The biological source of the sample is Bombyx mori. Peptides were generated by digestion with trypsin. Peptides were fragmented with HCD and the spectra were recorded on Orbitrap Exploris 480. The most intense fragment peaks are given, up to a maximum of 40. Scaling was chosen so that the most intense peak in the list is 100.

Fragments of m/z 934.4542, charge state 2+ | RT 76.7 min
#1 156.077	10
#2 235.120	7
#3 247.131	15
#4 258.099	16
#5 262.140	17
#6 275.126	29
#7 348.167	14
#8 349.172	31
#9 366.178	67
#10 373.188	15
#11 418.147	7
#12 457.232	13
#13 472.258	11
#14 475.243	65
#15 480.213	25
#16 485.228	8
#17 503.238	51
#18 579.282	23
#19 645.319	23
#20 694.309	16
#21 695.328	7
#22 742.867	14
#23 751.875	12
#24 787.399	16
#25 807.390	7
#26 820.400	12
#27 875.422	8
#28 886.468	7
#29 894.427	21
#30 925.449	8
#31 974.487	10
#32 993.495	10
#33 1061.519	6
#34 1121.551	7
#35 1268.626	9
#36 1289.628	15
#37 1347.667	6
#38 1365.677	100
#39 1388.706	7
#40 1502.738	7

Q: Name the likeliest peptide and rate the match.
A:
  LN(+0.98)HHPFQVSIDVMSDK (95%)

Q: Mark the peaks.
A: internal HP = 235.120, internal HH-28 = 247.131, y2 = 262.140, internal HH = 275.126, b3-18 = 348.167, y3 = 349.172, b3 = 366.178, internal PFQ = 373.188, internal PFQV = 472.258, a4 = 475.243, y4 = 480.213, b4-18 = 485.228, b4 = 503.238, y5 = 579.282, b11^2 = 645.319, y6 = 694.309, y13-18^2 = 742.867, y13^2 = 751.875, y7 = 807.390, y14^2 = 820.400, b7 = 875.422, y8 = 894.427, parent-18^2 = 925.449, b8 = 974.487, y9 = 993.495, b9 = 1061.519, y10 = 1121.551, y11 = 1268.626, b11 = 1289.628, y12-18 = 1347.667, y12 = 1365.677, b12 = 1388.706, y13 = 1502.738

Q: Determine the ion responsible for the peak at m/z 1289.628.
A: m/z 1289.628 is due to b11, that is, the first 11 residues (LNHHPFQVSID), charge 1+.

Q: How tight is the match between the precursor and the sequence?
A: The theoretical m/z is 934.4540, which gives an error of +0.2 ppm.

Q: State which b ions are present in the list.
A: b3, b4, b7, b8, b9, b11 and b12.

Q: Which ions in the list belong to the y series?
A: y2, y3, y4, y5, y6, y7, y8, y9, y10, y11, y12, y13 and y14.